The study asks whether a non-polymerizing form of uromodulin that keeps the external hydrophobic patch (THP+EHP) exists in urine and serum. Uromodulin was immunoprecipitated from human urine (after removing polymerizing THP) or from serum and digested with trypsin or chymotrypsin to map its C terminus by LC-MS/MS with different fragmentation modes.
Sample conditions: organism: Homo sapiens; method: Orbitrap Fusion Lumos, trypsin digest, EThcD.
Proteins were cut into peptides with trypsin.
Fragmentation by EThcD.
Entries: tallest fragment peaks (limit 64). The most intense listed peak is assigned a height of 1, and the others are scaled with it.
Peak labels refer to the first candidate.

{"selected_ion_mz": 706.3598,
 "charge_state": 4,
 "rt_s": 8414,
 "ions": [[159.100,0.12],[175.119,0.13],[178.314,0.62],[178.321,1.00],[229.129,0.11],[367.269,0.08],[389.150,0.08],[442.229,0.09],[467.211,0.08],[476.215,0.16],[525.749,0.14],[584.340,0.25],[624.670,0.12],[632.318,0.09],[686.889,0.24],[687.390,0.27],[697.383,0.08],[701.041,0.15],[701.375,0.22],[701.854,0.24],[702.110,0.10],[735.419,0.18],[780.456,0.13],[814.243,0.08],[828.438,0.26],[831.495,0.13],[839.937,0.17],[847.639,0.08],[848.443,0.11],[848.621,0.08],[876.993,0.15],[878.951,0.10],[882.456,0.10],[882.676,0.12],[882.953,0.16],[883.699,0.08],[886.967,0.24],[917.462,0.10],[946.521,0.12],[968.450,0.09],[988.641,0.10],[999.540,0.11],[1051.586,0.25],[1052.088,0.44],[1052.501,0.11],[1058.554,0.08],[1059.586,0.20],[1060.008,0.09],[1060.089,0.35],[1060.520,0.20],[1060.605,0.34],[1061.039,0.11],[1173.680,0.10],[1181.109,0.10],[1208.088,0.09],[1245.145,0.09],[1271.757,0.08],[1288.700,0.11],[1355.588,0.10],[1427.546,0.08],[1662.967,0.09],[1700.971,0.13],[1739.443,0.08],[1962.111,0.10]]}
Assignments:
159.100 z1
175.119 y1
389.150 b4
624.670 y18³⁺
686.889 y13²⁺
687.390 y13²⁺ iso1
701.854 precursor-H2O⁴⁺
702.110 precursor-H2O⁴⁺ iso1
735.419 z14²⁺
878.951 z17²⁺
886.967 y17²⁺
968.450 c9
1181.109 z22²⁺
1245.145 z24²⁺
Putative peptide: MADAGYQTIVDGDIPVLPLANDAGHLR
Confidence: 0.90
Next best: n/a
Mods: none
Share of listed intensity explained: 20%
Bonds covered: 8 of 26
Order not fixed by the main ion series: M1-D3, Y6-I9, D11-D13, P15-L26